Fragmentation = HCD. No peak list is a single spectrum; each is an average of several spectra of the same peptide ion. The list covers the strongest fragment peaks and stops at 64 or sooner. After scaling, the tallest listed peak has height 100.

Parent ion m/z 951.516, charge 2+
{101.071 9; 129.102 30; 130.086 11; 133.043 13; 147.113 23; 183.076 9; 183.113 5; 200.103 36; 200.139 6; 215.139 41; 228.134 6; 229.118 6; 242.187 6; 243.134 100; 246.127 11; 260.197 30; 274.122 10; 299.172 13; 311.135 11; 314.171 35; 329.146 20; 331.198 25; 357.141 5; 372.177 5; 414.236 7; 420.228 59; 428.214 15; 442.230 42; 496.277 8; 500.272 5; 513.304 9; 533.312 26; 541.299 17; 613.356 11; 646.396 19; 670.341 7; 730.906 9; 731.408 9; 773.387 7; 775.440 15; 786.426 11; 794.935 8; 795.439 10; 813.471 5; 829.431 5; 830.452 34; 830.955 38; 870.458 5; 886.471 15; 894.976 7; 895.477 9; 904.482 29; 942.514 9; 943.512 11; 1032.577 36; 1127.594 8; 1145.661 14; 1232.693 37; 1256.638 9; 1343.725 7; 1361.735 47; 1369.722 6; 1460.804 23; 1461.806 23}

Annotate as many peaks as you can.
147.113 = y1 +K, 260.197 = y2 +L, 420.228 = y3 +C[+57.0215], 533.312 = y4 +L, 646.396 = y5 +L, 775.440 = y6 +E, 904.482 = y7 +E, 1032.577 = y8 +K, 1145.661 = y9 +L, 1232.693 = y10 +S, 1361.735 = y11 +E, 1460.804 = y12 +V, 730.906 = y12 2+, 794.935 = y13 2+ +Q, 830.452 = y14 2+ +A, 894.976 = y15 2+ +E, 243.134 = b2 +LE, 314.171 = b3 +A, 442.230 = b4 +Q, 541.299 = b5 +V, 670.341 = b6 +E, 870.458 = b8 +SL, 1127.594 = b10 +KE, 1256.638 = b11 +E, 1369.722 = b12 +L, 129.102 = y1-H2O, 130.086 = y1-NH3, 242.187 = y2-H2O, 886.471 = y7-H2O, 1343.725 = y11-H2O, 786.426 = y13-NH3 2+, 215.139 = a2, 414.236 = a4, 513.304 = a5, 942.514 = p-H2O 2+, 200.103 = int(AQ), 200.139 = int(QV-CO), 228.134 = int(QV), 229.118 = int(VE), 246.127 = int(LC[+57.0215]-CO), 274.122 = int(LC[+57.0215]), 299.172 = int(AQV), 311.135 = int(EAQ-H2O), 329.146 = int(EAQ), 372.177 = int(EEL), 428.214 = int(EAQV), 500.272 = int(LKEE), 101.071 = Imm-Q, 133.043 = Imm-C(cam), 731.408 = y12 2+ M+1, 795.439 = y13 2+ M+1, 830.955 = y14 2+ M+1, 895.477 = y15 2+ M+1, 1461.806 = y12 M+1

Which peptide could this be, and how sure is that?
LEAQVESLKEELLC[+57.0215]LK - 99%

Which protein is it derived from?
Keratin, type I cuticular Ha1 (KRT31, Q15323), residues 176 to 191 (shared; other genes: 2).